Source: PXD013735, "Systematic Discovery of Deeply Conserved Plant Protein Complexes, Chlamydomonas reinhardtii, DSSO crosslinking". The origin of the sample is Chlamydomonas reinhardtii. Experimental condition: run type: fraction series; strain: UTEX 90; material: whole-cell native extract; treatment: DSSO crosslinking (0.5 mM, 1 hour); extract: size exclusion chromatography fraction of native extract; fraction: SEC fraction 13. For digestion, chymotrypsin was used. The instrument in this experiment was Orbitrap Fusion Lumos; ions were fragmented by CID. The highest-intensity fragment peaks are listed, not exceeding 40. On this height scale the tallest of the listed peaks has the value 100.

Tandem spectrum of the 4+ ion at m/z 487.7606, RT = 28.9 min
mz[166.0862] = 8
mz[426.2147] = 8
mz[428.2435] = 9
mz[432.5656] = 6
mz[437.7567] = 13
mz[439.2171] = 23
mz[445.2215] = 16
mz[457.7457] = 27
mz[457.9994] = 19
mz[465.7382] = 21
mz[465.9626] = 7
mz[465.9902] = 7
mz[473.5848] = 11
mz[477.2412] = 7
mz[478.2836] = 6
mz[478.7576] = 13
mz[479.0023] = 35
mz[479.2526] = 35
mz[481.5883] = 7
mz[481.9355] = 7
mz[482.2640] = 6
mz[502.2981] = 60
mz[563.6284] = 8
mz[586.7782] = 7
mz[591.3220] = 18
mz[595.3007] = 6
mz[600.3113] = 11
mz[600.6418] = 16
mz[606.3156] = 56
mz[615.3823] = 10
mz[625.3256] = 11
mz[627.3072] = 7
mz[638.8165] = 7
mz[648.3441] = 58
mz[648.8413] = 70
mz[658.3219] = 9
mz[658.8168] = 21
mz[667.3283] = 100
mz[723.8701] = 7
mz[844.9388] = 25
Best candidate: NQKNSDKIFNSGINKQL
Reliability: 90%
PTMs: none; Elemental formula: C83H138N26O28; Monoisotopic mass: 1947.0174 Da; Precursor mass error: -2.1 ppm; Share of listed intensity explained: 42%; From protein: Protein disulfide-isomerase (PDI, O48949); Protein positions: 268-284; Precursor neutral mass: 1947.013 Da
Assigned peaks:
b11(3+)	426.2147
b12(3+)	445.2215
y4	502.2981
b15(3+)	563.6284
b10(2+)	595.3007
b16(3+)	606.3156
y5	615.3823
b11(2+)	638.8165
b12-18(2+)	658.3219
b12-17(2+)	658.8168
b12(2+)	667.3283
b13(2+)	723.8701
b15(2+)	844.9388